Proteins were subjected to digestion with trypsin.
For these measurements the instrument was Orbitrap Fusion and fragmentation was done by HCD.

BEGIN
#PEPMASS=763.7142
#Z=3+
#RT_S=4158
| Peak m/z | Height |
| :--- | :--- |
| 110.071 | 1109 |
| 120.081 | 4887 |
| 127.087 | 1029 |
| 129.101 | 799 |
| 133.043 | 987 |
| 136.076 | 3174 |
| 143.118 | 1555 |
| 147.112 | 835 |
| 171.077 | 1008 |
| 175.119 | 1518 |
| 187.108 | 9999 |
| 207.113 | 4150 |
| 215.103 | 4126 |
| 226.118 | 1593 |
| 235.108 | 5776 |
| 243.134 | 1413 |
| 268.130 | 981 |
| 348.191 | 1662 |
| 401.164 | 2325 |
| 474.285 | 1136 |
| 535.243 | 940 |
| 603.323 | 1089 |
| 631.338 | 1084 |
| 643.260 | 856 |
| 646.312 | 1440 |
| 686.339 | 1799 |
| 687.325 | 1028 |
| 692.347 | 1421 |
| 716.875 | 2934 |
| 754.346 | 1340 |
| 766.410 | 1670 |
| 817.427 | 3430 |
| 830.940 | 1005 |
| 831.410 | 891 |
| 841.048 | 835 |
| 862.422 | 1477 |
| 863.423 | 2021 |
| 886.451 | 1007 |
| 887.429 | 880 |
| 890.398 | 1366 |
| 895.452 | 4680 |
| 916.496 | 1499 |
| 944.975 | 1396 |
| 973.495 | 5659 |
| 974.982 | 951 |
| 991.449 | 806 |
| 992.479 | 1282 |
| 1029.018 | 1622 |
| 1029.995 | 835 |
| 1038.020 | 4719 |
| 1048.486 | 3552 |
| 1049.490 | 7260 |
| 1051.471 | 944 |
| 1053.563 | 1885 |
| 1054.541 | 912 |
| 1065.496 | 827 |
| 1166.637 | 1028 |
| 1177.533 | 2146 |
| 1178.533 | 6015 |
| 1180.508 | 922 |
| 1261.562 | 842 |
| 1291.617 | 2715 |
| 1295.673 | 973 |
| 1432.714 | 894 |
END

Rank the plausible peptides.
DVEGVEEVHELHVWQLAGSR
Estimated probability: 99%

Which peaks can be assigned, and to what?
{"110.071": "immonium H", "175.119": "y1", "187.108": "a2", "215.103": "b2", "243.134": "internal EL", "401.164": "b4", "687.325": "b12++", "692.347": "y18+++", "716.875": "y12++", "766.410": "y13++", "817.427": "y7", "830.940": "y14++", "886.451": "y15-H2O++", "895.452": "y15++", "916.496": "y8", "944.975": "y16++", "973.495": "y17++", "1029.018": "y18-H2O++", "1038.020": "y18++", "1049.490": "b19-NH3++", "1053.563": "y9", "1166.637": "y10", "1295.673": "y11"}
Apparently also in the isolation window: AYLEGEC[Carbamidomethyl]VEWLR/2 at m/z 762.86, with b2 235.108, b3 348.191, y3 474.285, y4 603.323, y6 862.422, y8 1048.486, y9 1177.533